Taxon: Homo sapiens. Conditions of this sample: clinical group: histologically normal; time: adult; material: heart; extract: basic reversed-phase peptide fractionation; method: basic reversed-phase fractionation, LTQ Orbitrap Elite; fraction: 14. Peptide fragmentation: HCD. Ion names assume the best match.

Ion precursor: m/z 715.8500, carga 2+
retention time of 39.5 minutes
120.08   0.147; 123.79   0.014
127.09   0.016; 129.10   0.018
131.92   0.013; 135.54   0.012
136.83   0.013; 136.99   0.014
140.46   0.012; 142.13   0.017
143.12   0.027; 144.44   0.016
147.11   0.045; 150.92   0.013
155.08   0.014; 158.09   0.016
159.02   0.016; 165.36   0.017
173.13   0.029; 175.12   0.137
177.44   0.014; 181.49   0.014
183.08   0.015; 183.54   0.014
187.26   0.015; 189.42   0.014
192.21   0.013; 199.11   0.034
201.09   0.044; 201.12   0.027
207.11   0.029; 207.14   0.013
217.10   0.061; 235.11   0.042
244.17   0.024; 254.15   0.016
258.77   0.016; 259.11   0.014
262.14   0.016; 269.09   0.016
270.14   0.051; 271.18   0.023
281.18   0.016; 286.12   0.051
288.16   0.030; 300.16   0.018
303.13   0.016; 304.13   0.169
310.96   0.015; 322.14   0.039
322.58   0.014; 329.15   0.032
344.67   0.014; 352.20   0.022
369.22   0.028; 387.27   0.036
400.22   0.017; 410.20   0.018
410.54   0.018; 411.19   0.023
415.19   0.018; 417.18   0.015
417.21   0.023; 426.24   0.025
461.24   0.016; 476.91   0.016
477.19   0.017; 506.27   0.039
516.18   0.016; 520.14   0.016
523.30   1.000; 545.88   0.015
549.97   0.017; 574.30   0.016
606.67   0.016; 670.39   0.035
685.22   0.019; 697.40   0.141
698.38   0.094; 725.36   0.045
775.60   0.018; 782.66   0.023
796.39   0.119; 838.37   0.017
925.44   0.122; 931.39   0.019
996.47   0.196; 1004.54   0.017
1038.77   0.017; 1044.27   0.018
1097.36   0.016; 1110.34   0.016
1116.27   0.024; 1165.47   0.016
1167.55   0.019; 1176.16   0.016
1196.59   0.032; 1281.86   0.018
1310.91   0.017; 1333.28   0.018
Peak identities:
175.12,y(1) +R
369.22,y(3) +PP
426.24,y(4) +G
523.30,y(5) +P
725.36,y(7) +SD
796.39,y(8) +A
925.44,y(9) +E
996.47,y(10) +A
1196.59,y(12) +SL
235.11,b(2) +FS
322.14,b(3) +S
158.09,y(1)-NH3
352.20,y(3)-NH3
506.27,y(5)-NH3
217.10,b(2)-H2O
304.13,b(3)-H2O
417.21,b(4)-H2O
207.11,a(2)
127.09,int PG-CO
155.08,int PG
173.13,int SL-CO
183.08,int AE-H2O
201.09,int AE
201.12,int SL
270.14,int SSL-H2O
288.16,int SSL
120.08,F immonium
Interpretation: FSSLAEASDPGPPR (almost certain, 99%)
Mods: none | Precursor error: +1.2 ppm | Matched intensity: 62% | Bond coverage: 10 of 13 | Measured neutral mass: 1429.685 Da | Order taken from the database: F1-S2, S8-D9